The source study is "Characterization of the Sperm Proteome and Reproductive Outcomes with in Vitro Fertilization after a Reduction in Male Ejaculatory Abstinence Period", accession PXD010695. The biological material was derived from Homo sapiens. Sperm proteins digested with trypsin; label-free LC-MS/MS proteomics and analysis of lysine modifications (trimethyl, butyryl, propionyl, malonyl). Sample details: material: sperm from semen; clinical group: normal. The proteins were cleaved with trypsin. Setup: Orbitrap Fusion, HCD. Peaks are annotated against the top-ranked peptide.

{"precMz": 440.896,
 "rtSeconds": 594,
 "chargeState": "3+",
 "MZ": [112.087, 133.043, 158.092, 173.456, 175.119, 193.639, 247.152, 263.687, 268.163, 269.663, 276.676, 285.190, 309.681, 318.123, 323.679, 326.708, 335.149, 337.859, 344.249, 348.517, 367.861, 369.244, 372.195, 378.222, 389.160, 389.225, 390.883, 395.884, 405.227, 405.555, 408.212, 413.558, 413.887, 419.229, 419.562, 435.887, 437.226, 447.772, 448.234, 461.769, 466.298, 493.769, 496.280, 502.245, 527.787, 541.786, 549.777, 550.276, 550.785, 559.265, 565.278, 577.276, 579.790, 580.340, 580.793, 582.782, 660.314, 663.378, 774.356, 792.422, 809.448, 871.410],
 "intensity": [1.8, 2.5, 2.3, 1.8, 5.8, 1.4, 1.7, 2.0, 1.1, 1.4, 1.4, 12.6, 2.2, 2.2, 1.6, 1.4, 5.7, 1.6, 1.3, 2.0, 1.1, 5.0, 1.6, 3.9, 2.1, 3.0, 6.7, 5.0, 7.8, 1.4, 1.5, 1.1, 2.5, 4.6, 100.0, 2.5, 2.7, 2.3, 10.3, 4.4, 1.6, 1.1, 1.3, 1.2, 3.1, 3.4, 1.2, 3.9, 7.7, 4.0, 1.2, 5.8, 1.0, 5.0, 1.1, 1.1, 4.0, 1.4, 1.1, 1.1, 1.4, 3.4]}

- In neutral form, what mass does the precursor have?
  1319.666 Da; that is (m/z − 1.00728) times 3.

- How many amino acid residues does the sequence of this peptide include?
  The peptide has 8 residues.

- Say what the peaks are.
  175.119 is y1 | 335.149 is y2 | 448.234 is y3 | 577.276 is y4 | 193.639 is b1^2+ | 437.226 is b5^2+ | 493.769 is b6^2+ | 158.092 is y1-17 | 318.123 is y2-17 | 559.265 is y4-18 | 660.314 is y5-64 | 774.356 is y6-64 | 871.410 is y7-64 | 466.298 is b2-17 | 580.340 is b3-17 | 809.448 is b5-64 | 419.562 is precursor-64^3+ | 112.087 is immonium R-17 | 133.043 is immonium C(cam)

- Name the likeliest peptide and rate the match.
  {"(+229.16)-RPNM(+15.99)ELC(+57.02)R": "99%"}

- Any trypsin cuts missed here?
  Zero missed sites.